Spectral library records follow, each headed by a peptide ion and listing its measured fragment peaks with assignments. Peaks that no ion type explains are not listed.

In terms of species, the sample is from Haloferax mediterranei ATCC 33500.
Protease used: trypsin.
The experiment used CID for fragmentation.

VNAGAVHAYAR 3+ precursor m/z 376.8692
72.080 999 immonium V
110.072 70 immonium H
158.093 63 y1-NH3
186.124 92 a2
358.701 66 y6^2+
409.221 108 y3
414.214 106 y8-NH3^2+
422.721 143 y8^2+
458.242 131 y9^2+
515.266 156 y10^2+
515.763 162 y10^2+ 13C
Match confidence: 0.99

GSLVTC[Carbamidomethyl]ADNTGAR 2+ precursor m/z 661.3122
72.079 120 immonium V
86.095 428 immonium L/I
201.122 84 int(SL)
213.157 53 int(LV)
240.134 453 b3-H2O
258.144 615 b3
329.215 140 a4
357.210 208 b4
404.223 86 y4
458.265 57 b5
483.205 181 y9^2+
518.268 86 y5
532.746 66 y10^2+
589.294 95 y11^2+
633.289 98 y6
652.303 85 prec-H2O^2+
652.801 92 prec-NH3^2+
671.306 52 b7-H2O
704.330 74 y7
864.355 227 y8
948.383 48 y9-NH3
965.409 999 y9
1064.474 117 y10
Match confidence: 0.99

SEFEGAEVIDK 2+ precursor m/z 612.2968
72.079 384 immonium V
86.094 185 immonium L/I
102.054 160 immonium E
120.080 894 immonium F
189.087 999 a2
217.081 950 b2
262.137 218 y2
277.118 434 int(EF)
364.150 445 b3
474.291 295 y4
495.253 199 y9-H2O^2+
603.783 170 prec-NH3^2+
731.392 863 y7
860.439 406 y8
1007.503 344 y9
Match confidence: 0.99